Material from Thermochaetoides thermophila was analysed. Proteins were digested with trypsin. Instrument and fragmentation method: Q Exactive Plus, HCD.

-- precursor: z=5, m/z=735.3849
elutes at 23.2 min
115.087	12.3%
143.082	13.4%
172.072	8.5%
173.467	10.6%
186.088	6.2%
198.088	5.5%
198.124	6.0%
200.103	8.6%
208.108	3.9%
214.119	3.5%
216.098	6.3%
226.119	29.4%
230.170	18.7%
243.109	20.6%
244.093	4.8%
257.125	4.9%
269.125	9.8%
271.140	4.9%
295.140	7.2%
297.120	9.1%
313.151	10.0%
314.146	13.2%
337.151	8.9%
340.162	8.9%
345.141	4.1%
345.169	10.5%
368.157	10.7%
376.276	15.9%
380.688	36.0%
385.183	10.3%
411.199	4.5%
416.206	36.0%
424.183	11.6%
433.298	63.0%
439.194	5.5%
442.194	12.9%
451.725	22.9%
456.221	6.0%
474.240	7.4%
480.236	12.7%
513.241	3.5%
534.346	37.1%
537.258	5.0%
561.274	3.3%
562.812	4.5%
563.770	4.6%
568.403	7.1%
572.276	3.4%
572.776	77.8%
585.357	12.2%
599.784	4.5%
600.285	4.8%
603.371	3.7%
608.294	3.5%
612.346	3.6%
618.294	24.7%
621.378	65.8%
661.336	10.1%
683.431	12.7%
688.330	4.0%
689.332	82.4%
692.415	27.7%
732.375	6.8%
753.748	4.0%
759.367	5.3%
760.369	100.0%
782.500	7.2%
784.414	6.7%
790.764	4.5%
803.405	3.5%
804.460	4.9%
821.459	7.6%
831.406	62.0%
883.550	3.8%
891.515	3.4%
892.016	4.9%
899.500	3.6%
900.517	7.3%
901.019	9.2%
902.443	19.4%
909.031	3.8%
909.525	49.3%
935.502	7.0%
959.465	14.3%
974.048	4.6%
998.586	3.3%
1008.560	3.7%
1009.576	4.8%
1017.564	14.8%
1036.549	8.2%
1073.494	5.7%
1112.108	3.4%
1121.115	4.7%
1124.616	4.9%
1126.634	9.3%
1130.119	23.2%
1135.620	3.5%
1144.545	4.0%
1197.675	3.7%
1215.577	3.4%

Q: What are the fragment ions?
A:
| m/z | ion |
|---|---|
| 376.276 | y1 |
| 433.298 | y2 |
| 534.346 | y3 |
| 621.378 | y4 |
| 692.415 | y5 |
| 821.459 | y6 |
| 935.502 | y7 |
| 1036.549 | y8 |
| 1135.620 | y9 |
| 804.460 | y11^2 |
| 909.525 | y13^2 |
| 974.048 | y14^2 |
| 1017.564 | y15^2 |
| 1130.119 | y17^2 |
| 753.748 | y17^3 |
| 474.240 | b2 |
| 561.274 | b3 |
| 618.294 | b4 |
| 689.332 | b5 |
| 760.369 | b6 |
| 831.406 | b7 |
| 902.443 | b8 |
| 959.465 | b9 |
| 1144.545 | b11 |
| 1215.577 | b12 |
| 603.371 | y4-H2O |
| 900.517 | y13-H2O^2 |
| 901.019 | y13-NH3^2 |
| 1008.560 | y15-H2O^2 |
| 1121.115 | y17-H2O^2 |
| 600.285 | b4-H2O |
| 661.336 | a5 |
| 732.375 | a6 |
| 115.087 | int. AA-CO |
| 143.082 | int. AA |
| 172.072 | int. GN |
| 186.088 | int. NA |
| 198.088 | int. QS-H2O |
| 198.124 | int. QP-CO |
| 200.103 | int. AQ |
| 214.119 | int. AAA |
| 216.098 | int. QS |
| 226.119 | int. QP |
| 243.109 | int. AGN |
| 244.093 | int. NE |
| 257.125 | int. NAA |
| 271.140 | int. AAQ |
| 295.140 | int. PQS-H2O |
| 313.151 | int. PQS |
| 314.146 | int. AAGN |
| 345.141 | int. QSE |
| 442.194 | int. PQSE |
| 568.403 | int. PLK(tmt) |
| 683.431 | int. PLK(tmt)D |
| 782.500 | int. PLK(tmt)DV |
| 883.550 | int. PLK(tmt)DVT |
| 230.170 | cleaved tag |

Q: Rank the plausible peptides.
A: (tmt)-EDSGAAAAGNAAAQPQSEPLK(tmt)DVTNEASTGK(tmt), very strong